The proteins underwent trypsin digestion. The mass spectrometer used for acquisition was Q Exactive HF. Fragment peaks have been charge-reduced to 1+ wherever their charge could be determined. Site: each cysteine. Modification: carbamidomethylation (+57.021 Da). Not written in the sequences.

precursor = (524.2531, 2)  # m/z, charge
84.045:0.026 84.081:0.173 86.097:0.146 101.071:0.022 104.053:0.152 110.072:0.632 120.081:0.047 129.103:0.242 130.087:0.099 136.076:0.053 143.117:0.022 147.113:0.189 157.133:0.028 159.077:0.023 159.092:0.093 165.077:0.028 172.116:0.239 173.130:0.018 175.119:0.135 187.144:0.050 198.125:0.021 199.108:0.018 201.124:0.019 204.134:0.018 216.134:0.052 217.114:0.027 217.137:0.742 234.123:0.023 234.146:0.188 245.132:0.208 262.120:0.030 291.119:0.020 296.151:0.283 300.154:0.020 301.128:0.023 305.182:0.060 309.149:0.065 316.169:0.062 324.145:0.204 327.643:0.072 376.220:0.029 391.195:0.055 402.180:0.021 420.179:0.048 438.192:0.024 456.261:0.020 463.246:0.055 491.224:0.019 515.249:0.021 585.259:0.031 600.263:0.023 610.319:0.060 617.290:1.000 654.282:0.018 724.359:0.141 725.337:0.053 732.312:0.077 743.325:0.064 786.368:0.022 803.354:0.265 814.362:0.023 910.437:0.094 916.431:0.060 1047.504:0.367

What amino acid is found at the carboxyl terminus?
Lysine (K)

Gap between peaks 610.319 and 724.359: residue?
The residue mass of asparagine (N) is 114.043, which matches the gap of 114.040.

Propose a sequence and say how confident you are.
#1 HWNFSAASK: 0.99

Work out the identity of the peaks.
84.081 = immonium K-NH3, 110.072 = immonium H, 120.081 = immonium F, 129.103 = y1-H2O+, 130.087 = y1-NH3+, 147.113 = y1+, 159.092 = immonium W, 216.134 = y2-H2O+, 217.114 = y2-NH3+, 234.146 = y2+, 296.151 = a2+, 305.182 = y3+, 324.145 = b2+, 327.643 = b5-H2O++, 376.220 = y4+, 420.179 = b3-H2O+, 438.192 = b3+, 463.246 = y5+, 515.249 = parent-H2O++, 585.259 = b4+, 610.319 = y6+, 654.282 = b5-H2O+, 724.359 = y7+, 743.325 = b6+, 786.368 = a7+, 814.362 = b7+, 910.437 = y8+, 1047.504 = parent+